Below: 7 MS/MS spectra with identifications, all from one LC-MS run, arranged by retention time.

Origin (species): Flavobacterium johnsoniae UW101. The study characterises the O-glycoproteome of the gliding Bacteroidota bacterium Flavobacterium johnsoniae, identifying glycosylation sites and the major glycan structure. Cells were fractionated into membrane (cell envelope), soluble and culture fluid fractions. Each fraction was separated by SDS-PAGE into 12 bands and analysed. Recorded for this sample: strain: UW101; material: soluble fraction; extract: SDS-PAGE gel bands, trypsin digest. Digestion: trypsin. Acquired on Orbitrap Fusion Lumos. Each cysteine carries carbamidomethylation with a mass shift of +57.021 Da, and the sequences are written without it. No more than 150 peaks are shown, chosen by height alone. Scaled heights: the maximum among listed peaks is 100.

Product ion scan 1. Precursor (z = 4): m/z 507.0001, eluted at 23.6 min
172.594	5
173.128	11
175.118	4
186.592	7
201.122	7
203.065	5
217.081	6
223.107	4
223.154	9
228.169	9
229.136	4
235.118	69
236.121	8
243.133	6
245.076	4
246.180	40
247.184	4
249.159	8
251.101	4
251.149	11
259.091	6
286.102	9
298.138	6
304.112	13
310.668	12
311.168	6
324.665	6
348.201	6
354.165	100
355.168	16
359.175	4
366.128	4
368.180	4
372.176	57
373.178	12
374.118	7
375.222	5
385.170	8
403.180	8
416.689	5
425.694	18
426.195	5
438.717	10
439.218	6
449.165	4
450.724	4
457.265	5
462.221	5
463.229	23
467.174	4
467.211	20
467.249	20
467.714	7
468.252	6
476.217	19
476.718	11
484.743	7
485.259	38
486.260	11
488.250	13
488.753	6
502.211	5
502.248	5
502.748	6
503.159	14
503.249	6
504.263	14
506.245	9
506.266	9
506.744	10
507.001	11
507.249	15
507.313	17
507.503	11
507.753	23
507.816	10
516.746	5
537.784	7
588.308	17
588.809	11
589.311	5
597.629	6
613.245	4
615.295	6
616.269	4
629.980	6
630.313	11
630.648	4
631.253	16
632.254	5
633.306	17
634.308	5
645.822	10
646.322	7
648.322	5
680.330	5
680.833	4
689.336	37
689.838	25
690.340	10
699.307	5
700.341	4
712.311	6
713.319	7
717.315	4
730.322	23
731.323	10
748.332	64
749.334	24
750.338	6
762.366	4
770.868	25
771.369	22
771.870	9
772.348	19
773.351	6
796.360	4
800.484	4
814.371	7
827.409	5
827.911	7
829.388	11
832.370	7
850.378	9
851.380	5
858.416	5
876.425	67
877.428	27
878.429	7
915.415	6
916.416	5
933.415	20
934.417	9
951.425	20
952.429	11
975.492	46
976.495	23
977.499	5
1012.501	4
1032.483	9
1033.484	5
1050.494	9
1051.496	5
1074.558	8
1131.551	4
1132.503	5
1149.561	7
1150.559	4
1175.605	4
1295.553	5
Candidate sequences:
1. HPHIYSDTVVKDEEEVK | confident, 99%
Fragment ions:
- 246.180: y2
- 375.222: y3
- 504.263: y4
- 633.306: y5
- 748.332: y6
- 876.425: y7
- 438.717: y7(2+)
- 975.492: y8
- 488.250: y8(2+)
- 1074.558: y9
- 537.784: y9(2+)
- 1175.605: y10
- 588.308: y10(2+)
- 645.822: y11(2+)
- 689.336: y12(2+)
- 770.868: y13(2+)
- 827.409: y14(2+)
- 597.629: y15(3+)
- 629.980: y16(3+)
- 235.118: b2
- 372.176: b3
- 186.592: b3(2+)
- 485.259: b4
- 243.133: b4(2+)
- 648.322: b5
- 324.665: b5(2+)
- 368.180: b6(2+)
- 850.378: b7
- 425.694: b7(2+)
- 951.425: b8
- 476.217: b8(2+)
- 1050.494: b9
- 1149.561: b10
- 228.169: y2-H2O
- 615.295: y5-H2O
- 730.322: y6-H2O
- 858.416: y7-H2O
- 680.330: y12-H2O(2+)
- 354.165: b3-H2O
- 467.249: b4-H2O
- 630.313: b5-H2O
- 359.175: b6-H2O(2+)
- 832.370: b7-H2O
- 416.689: b7-H2O(2+)
- 933.415: b8-H2O
- 467.211: b8-H2O(2+)
- 1032.483: b9-H2O
- 516.746: b9-H2O(2+)
- 1131.551: b10-H2O
- 457.265: a4
- 502.748: precursor-NH3(4+)
- 507.001: precursor(4+)
- 173.128: int. TV-CO
- 201.122: int. TV
- 203.065: int. SD
- 217.081: int. DT
- 223.107: int. YS-CO
- 223.154: int. HI-CO
- 245.076: int. DE
- 251.101: int. YS
- 251.149: int. HI
- 259.091: int. EE
- 286.102: int. SDT-H2O
- 304.112: int. SDT
- 348.201: int. PHI
- 366.128: int. YSD
- 374.118: int. DEE
- 403.180: int. SDTV
- 467.174: int. YSDT
- 502.211: int. KDEE
- 503.159: int. DEEE
- 713.319: int. PHIYSD
- 236.121: b2 iso1
- 247.184: y2 iso1
- 355.168: b3-H2O iso1
- 373.178: b3 iso1
- 426.195: b7(2+) iso1
- 439.218: y7(2+) iso1
- 467.714: b8-H2O(2+) iso1
- 468.252: b4-H2O iso1
- 476.718: b8(2+) iso1
- 486.260: b4 iso1
- 488.753: y8(2+) iso1
- 507.249: precursor(4+) iso1
- 507.503: precursor(4+) iso2
- 507.753: precursor(4+) iso3
- 588.809: y10(2+) iso1
- 589.311: y10(2+) iso2
- 634.308: y5 iso1
- 646.322: y11(2+) iso1
- 680.833: y12-H2O(2+) iso1
- 689.838: y12(2+) iso1
- 690.340: y12(2+) iso2
- 731.323: y6-H2O iso1
- 749.334: y6 iso1
- 750.338: y6 iso2
- 771.369: y13(2+) iso1
- 771.870: y13(2+) iso2
- 827.911: y14(2+) iso1
- 851.380: b7 iso1
- 877.428: y7 iso1
- 878.429: y7 iso2
- 934.417: b8-H2O iso1
- 952.429: b8 iso1
- 976.495: y8 iso1
- 977.499: y8 iso2
- 1033.484: b9-H2O iso1
- 1051.496: b9 iso1
- 1150.559: b10 iso1

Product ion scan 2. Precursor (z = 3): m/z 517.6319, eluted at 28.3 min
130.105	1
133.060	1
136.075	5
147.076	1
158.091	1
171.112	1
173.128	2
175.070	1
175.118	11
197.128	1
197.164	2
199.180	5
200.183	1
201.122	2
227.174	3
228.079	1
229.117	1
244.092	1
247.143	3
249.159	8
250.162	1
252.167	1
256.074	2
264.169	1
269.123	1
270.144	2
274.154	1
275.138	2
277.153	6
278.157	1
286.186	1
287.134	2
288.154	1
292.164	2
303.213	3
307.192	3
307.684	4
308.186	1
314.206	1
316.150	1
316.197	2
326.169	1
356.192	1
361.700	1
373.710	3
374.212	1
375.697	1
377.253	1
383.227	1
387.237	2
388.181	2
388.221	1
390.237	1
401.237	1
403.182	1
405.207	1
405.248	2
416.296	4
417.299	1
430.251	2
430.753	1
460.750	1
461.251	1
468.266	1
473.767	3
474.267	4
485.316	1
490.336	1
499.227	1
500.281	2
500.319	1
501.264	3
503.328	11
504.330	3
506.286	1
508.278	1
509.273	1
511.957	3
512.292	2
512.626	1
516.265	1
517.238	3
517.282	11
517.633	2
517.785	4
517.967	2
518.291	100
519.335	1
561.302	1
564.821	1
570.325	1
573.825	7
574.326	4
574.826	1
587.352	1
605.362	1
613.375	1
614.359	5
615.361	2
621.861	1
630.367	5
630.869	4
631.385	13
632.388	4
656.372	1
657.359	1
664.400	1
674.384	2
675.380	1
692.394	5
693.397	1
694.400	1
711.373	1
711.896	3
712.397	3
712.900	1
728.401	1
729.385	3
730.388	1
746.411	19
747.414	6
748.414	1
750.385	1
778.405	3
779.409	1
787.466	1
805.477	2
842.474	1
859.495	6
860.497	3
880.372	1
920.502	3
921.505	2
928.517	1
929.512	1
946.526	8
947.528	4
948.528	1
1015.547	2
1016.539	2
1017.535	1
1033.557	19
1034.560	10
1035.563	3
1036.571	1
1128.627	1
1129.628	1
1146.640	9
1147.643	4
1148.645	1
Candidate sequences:
1. KYLLSSLDQSLKR | confident, 99%
Fragment ions:
- 175.118: y1
- 303.213: y2
- 416.296: y3
- 503.328: y4
- 252.167: y4(2+)
- 631.385: y5
- 316.197: y5(2+)
- 746.411: y6
- 373.710: y6(2+)
- 859.495: y7
- 430.251: y7(2+)
- 946.526: y8
- 473.767: y8(2+)
- 1033.557: y9
- 1146.640: y10
- 573.825: y10(2+)
- 630.367: y11(2+)
- 711.896: y12(2+)
- 292.164: b2
- 405.248: b3
- 605.362: b5
- 692.394: b6
- 805.477: b7
- 920.502: b8
- 158.091: y1-NH3
- 286.186: y2-NH3
- 485.316: y4-H2O
- 613.375: y5-H2O
- 614.359: y5-NH3
- 307.192: y5-H2O(2+)
- 307.684: y5-NH3(2+)
- 728.401: y6-H2O
- 729.385: y6-NH3
- 842.474: y7-NH3
- 928.517: y8-H2O
- 1015.547: y9-H2O
- 1016.539: y9-NH3
- 508.278: y9-H2O(2+)
- 1128.627: y10-H2O
- 564.821: y10-H2O(2+)
- 274.154: b2-H2O
- 275.138: b2-NH3
- 387.237: b3-H2O
- 388.221: b3-NH3
- 500.319: b4-H2O
- 587.352: b5-H2O
- 674.384: b6-H2O
- 787.466: b7-H2O
- 264.169: a2
- 377.253: a3
- 664.400: a6
- 511.957: precursor-NH3(3+)
- 517.633: precursor(3+)
- 147.076: int. SS-CO
- 173.128: int. LS-CO
- 175.070: int. SS
- 199.180: int. LL-CO
- 201.122: int. LS
- 227.174: int. LL
- 229.117: int. LD
- 244.092: int. DQ
- 249.159: int. YL-CO
- 270.144: int. LSS-H2O
- 277.153: int. YL
- 288.154: int. LSS
- 314.206: int. LLS
- 316.150: int. SLD
- 390.237: int. YLL
- 401.237: int. LLSS
- 403.182: int. SSLD
- 136.075: Y immonium
- 200.183: int. LL-CO iso1
- 250.162: int. YL-CO iso1
- 278.157: int. YL iso1
- 308.186: y5-NH3(2+) iso1
- 374.212: y6(2+) iso1
- 417.299: y3 iso1
- 430.753: y7(2+) iso1
- 504.330: y4 iso1
- 512.292: precursor-NH3(3+) iso1
- 512.626: precursor-NH3(3+) iso2
- 517.967: precursor(3+) iso1
- 574.326: y10(2+) iso1
- 574.826: y10(2+) iso2
- 615.361: y5-NH3 iso1
- 630.869: y11(2+) iso1
- 632.388: y5 iso1
- 693.397: b6 iso1
- 694.400: b6 iso2
- 712.397: y12(2+) iso1
- 712.900: y12(2+) iso2
- 730.388: y6-NH3 iso1
- 747.414: y6 iso1
- 748.414: y6 iso2
- 860.497: y7 iso1
- 921.505: b8 iso1
- 929.512: y8-H2O iso1
- 947.528: y8 iso1
- 948.528: y8 iso2
- 1017.535: y9-NH3 iso1
- 1034.560: y9 iso1
- 1035.563: y9 iso2
- 1036.571: y9 iso3
- 1129.628: y10-H2O iso1
- 1147.643: y10 iso1
- 1148.645: y10 iso2

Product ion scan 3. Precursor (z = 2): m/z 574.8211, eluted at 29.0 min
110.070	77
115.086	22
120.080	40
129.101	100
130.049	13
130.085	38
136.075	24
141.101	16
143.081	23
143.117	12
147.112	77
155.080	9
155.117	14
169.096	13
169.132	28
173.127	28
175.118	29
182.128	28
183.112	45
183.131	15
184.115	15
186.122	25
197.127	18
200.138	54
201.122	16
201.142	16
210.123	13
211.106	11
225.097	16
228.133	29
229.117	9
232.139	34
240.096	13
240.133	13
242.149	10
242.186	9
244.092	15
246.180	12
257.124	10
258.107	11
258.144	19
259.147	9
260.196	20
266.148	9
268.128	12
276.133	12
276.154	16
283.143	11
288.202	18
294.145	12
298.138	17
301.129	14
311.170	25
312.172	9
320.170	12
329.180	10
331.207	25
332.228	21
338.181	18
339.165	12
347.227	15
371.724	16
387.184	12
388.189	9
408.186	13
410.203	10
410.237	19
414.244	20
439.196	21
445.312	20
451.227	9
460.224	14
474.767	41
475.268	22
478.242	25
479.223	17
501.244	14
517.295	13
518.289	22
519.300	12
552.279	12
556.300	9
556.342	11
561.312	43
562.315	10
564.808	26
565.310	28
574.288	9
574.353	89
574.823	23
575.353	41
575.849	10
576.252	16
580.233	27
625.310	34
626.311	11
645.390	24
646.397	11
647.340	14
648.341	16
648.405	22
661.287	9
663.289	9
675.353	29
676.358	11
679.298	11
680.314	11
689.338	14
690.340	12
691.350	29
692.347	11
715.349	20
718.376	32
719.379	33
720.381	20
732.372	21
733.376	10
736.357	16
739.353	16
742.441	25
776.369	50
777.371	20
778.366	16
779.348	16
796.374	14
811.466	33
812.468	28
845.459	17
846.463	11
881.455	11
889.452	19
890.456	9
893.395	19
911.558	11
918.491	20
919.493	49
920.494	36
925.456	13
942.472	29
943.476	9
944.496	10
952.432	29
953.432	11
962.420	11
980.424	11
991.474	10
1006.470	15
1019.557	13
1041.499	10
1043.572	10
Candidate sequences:
1. LSHYFQIIK | confident, 99%
Fragment ions:
- 147.112: y1
- 260.196: y2
- 648.405: y5
- 811.466: y6
- 474.767: y7(2+)
- 201.122: b2
- 338.181: b3
- 501.244: b4
- 776.369: b6
- 889.452: b7
- 129.101: y1-H2O
- 130.085: y1-NH3
- 242.186: y2-H2O
- 183.112: b2-H2O
- 320.170: b3-H2O
- 173.127: a2
- 574.823: precursor(2+)
- 439.196: int. YFQ
- 552.279: int. YFQI
- 576.252: int. HYFQ
- 110.070: H immonium
- 120.080: F immonium
- 136.075: Y immonium
- 184.115: b2-H2O iso1
- 475.268: y7(2+) iso1
- 777.371: b6 iso1
- 812.468: y6 iso1
- 890.456: b7 iso1

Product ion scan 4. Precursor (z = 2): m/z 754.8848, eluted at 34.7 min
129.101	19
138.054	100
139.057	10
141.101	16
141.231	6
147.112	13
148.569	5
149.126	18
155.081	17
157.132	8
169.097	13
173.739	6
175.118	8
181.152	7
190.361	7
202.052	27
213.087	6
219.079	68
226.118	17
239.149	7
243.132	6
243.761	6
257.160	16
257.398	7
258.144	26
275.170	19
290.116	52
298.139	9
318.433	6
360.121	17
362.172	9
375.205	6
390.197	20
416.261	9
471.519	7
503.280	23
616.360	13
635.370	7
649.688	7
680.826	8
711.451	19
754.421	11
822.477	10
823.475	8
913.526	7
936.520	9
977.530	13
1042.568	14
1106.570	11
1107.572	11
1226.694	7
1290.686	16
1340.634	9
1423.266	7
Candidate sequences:
1. AM[+15.9949]ALETM[+15.9949]LLLDQK | confident, 99%
Fragment ions:
- 147.112: y1
- 275.170: y2
- 390.197: y3
- 503.280: y4
- 616.360: y5
- 977.530: y8
- 1106.570: y9
- 1290.686: y11
- 219.079: b2
- 290.116: b3
- 129.101: y1-H2O
- 257.160: y2-H2O
- 258.144: y2-NH3
- 913.526: y8-CH4SO
- 1042.568: y9-CH4SO
- 1226.694: y11-CH4SO
- 155.081: b2-CH4SO
- 226.118: b3-CH4SO
- 362.172: int. TM[+15.9949]L
- 1107.572: y9 iso1

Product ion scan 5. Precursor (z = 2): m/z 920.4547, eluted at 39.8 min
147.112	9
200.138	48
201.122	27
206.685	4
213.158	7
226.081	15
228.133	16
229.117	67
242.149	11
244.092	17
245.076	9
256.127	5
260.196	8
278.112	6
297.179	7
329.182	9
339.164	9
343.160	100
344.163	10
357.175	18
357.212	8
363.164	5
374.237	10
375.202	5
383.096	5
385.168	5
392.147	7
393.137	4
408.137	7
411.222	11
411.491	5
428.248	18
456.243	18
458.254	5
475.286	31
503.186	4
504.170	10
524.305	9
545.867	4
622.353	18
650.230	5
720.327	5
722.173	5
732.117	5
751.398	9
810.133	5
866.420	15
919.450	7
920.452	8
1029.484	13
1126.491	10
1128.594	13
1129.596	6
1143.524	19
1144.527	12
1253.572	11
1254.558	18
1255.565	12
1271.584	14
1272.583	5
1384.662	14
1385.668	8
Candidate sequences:
1. VENILQNYDEFTNLK | confident, 99%
Fragment ions:
- 147.112: y1
- 260.196: y2
- 374.237: y3
- 475.286: y4
- 622.353: y5
- 751.398: y6
- 866.420: y7
- 1029.484: y8
- 1143.524: y9
- 1271.584: y10
- 1384.662: y11
- 229.117: b2
- 343.160: b3
- 456.243: b4
- 357.212: y3-NH3
- 458.254: y4-NH3
- 1126.491: y9-NH3
- 1253.572: y10-H2O
- 1254.558: y10-NH3
- 201.122: a2
- 428.248: a4
- 920.452: precursor(2+)
- 200.138: int. NI-CO
- 226.081: int. EN-H2O
- 228.133: int. NI
- 242.149: int. LQ
- 244.092: int. EN
- 245.076: int. DE
- 278.112: int. NY
- 329.182: int. TNL
- 339.164: int. ENI-H2O
- 357.175: int. ENI
- 363.164: int. FTN
- 393.137: int. NYD
- 408.137: int. YDE
- 344.163: b3 iso1
- 1144.527: y9 iso1
- 1255.565: y10-NH3 iso1
- 1272.583: y10 iso1
- 1385.668: y11 iso1

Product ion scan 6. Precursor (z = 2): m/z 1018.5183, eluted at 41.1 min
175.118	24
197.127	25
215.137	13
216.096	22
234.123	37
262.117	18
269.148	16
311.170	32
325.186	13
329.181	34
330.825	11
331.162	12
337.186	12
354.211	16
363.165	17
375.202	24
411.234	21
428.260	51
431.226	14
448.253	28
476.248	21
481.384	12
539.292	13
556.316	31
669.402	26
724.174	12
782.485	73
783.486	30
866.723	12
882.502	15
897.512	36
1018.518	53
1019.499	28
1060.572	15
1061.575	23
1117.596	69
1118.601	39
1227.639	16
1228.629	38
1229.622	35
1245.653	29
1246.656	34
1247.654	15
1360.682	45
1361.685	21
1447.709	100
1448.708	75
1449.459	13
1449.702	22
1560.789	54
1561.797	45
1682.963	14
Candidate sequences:
1. LTNFLSDQGYDIIQGPVR | confident, 99%
Fragment ions:
- 175.118: y1
- 428.260: y4
- 556.316: y5
- 669.402: y6
- 782.485: y7
- 897.512: y8
- 1060.572: y9
- 1117.596: y10
- 1245.653: y11
- 1360.682: y12
- 1447.709: y13
- 1560.789: y14
- 215.137: b2
- 329.181: b3
- 476.248: b4
- 354.211: y3-NH3
- 411.234: y4-NH3
- 539.292: y5-NH3
- 1227.639: y11-H2O
- 1228.629: y11-NH3
- 197.127: b2-H2O
- 311.170: b3-H2O
- 448.253: a4
- 1018.518: precursor(2+)
- 216.096: int. TN
- 234.123: int. NF-CO
- 262.117: int. NF
- 363.165: int. TNF
- 375.202: int. NFL
- 783.486: y7 iso1
- 1118.601: y10 iso1
- 1229.622: y11-NH3 iso1
- 1246.656: y11 iso1
- 1247.654: y11 iso2
- 1361.685: y12 iso1
- 1448.708: y13 iso1
- 1449.702: y13 iso2
- 1561.797: y14 iso1

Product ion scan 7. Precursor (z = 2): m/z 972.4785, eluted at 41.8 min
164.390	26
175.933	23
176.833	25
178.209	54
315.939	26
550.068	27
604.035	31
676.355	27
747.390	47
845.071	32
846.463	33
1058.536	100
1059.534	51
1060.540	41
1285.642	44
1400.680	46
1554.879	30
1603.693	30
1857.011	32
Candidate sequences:
1. NSQTIDGGLPDVAPAFWR | probable, 90%
Fragment ions:
- 676.355: y5
- 747.390: y6
- 846.463: y7
- 1058.536: y9
- 1285.642: y12
- 1400.680: y13
- 1059.534: y9 iso1
- 1060.540: y9 iso2